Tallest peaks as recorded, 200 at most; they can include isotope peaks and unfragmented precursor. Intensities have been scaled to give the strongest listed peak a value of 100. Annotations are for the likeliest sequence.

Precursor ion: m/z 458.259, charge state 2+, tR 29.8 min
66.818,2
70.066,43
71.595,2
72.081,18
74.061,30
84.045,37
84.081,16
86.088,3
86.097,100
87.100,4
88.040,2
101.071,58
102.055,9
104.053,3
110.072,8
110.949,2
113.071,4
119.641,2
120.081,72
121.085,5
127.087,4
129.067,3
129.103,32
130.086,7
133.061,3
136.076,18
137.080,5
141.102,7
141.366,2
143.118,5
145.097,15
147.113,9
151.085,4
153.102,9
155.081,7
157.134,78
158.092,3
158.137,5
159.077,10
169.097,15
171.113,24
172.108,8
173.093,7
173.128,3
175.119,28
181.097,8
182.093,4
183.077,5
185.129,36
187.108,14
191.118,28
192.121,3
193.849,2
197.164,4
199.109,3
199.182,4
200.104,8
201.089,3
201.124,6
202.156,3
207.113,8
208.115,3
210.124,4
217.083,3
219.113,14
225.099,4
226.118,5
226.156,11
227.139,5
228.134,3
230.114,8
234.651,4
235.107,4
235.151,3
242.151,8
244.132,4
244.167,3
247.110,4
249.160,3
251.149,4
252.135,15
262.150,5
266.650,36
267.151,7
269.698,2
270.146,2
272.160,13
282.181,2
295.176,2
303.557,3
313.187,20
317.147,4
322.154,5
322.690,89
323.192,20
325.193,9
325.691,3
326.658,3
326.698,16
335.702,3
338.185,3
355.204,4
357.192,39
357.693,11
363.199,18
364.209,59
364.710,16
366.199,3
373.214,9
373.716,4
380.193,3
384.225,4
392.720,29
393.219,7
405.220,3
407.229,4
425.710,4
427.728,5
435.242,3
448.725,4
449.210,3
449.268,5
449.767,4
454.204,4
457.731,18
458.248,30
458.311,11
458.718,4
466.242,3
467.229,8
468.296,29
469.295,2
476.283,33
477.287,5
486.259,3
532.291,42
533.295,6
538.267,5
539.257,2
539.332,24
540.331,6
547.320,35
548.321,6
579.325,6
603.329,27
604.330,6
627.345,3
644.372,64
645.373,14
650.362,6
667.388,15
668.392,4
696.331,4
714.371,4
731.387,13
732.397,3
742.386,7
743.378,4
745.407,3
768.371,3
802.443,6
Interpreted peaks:
y1 175.119
y2 322.154
y3 435.242
y4 532.291
y4^2 266.650
y5 603.329
y6 731.387
y6^2 366.199
b2 185.129
b3 313.187
b4 384.225
y1-NH3 158.092
y4-CH4SO 468.296
y4-CH4SO^2 234.651
y5-CH4SO 539.332
y6-CH4SO 667.388
b3-H2O 295.176
a2 157.134
APL internal 282.181
immonium P 70.066
immonium Q-NH3 84.045
immonium L/I 86.097
immonium Q 101.071
immonium M 104.053
immonium L/I M+1 87.100
a2 M+1 158.137
y4^2 M+1 267.151
y4-CH4SO M+1 469.295
y4 M+1 533.295
y5-CH4SO M+1 540.331
y5 M+1 604.330
y6-CH4SO M+1 668.392
y6 M+1 732.397
Peptide call: ALQAPLM(ox)R - confident, 98%
Modified residues: oxidation on M7
Calculated monoisotopic mass: 914.5008 Da
Explained intensity: 34%
Bonds covered: 6 of 7
Species: Bos taurus
Order not fixed by the main ion series: A1-L2
Probable second peptide in the scan: LGTPALTSR, charge 2, m/z 458.27; its peaks: b2 171.113, y2 262.150, b3 272.160, y3 363.199, y4 476.283, y5 547.320, y6 644.372, y8 802.443

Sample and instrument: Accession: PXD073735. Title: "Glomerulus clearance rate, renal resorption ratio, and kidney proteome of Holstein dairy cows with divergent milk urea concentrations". Sampled organism(s): Bos taurus. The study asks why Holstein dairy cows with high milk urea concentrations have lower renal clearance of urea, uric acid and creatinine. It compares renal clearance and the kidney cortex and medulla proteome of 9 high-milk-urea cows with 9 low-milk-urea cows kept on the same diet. Recorded for this sample: strain: German Holstein; material: kidney cortex and medulla; medium: total mixed ration, 15% crude protein. Enzymatic digestion was performed using trypsin. Run on Q Exactive HF.